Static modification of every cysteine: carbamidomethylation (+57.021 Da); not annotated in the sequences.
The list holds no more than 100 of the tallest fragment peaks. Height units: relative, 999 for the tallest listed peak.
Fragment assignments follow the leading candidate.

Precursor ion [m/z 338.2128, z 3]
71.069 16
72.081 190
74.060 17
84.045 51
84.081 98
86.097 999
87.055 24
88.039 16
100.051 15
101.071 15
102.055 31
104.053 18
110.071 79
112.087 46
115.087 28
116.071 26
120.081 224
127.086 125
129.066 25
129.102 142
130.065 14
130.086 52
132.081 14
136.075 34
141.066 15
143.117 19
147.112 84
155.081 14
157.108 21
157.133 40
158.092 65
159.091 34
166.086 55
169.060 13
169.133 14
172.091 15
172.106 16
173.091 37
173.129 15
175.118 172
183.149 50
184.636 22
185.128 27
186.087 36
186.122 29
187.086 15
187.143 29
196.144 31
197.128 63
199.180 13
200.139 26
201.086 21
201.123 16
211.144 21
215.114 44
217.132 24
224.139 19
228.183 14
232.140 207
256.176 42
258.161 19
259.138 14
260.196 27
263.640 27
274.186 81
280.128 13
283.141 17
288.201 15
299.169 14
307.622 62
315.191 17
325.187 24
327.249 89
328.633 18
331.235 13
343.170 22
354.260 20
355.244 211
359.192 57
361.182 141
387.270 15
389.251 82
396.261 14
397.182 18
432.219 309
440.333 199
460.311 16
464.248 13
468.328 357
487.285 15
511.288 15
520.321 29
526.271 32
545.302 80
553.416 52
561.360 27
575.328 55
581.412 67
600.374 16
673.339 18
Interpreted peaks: immonium V = 72.081, immonium E-H2O = 84.045, immonium L/I = 86.097, immonium E = 102.055, immonium R-NH3 = 112.087, b2-NH3++ = 120.081, y1-H2O = 157.108, internal LA-CO = 157.133, y1-NH3 = 158.092, y3-H2O++ = 172.091, internal AE-CO = 173.091, y1 = 175.118, internal LA = 185.128, internal AE = 201.086, y2-NH3 = 215.114, a2 = 228.183, y2 = 232.140, b2 = 256.176, a3 = 327.249, y3-H2O = 343.170, b3 = 355.244, y3 = 361.182, y4 = 432.219, a4 = 440.333, b4 = 468.328, y5 = 545.302, a5 = 553.416, b5 = 581.412
Assignment: RVVLLAEGR (0.99)
Elemental formula: C44H81N15O12; Calculated mass: 1011.6189 Da; Matched intensity: 63%; Protein: S-adenosylhomocysteine hydrolase-like protein 1 (Ahcyl1, Q80SW1); Location: 433-441; Protein's organism: Mus musculus; Measured neutral mass: 1011.617 Da; Order not shown by the fragments: R1-V2

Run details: This sample is of Mus musculus origin. The sample: genotype: wild type. Protease used: trypsin. Fragment spectra were generated by HCD and measured on Q Exactive Plus.